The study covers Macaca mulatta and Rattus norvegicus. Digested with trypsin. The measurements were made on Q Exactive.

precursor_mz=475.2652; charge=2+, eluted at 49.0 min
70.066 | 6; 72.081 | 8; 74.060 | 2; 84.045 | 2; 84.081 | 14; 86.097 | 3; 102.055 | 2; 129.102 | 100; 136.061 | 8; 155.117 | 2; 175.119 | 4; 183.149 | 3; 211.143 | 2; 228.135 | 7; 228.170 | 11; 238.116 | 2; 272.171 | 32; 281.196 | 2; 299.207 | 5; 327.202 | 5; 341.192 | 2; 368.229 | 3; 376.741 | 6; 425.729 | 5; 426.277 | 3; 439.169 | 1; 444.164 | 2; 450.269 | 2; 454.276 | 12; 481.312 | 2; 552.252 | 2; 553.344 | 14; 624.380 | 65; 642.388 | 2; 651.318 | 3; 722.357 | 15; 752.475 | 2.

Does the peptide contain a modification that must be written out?
Yes, the peptide is modified: phosphorylation on S6.

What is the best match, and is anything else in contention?
VKAVIS(+79.97)PR
Probability: 99%

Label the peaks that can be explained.
ion	m/z
y1	175.119
y2	272.171
y3	439.169
y4	552.252
y5	651.318
y6	722.357
y7^2	425.729
b2	228.170
b3	299.207
y3-98	341.192
y4-98	454.276
y5-98	553.344
y6-98	624.380
y7-98	752.475
y7-98^2	376.741
b2-17	211.143
b3-18	281.196
p-98^2	426.277
imm(P)	70.066
imm(V)	72.081
imm(K-17)	84.081
imm(L/I)	86.097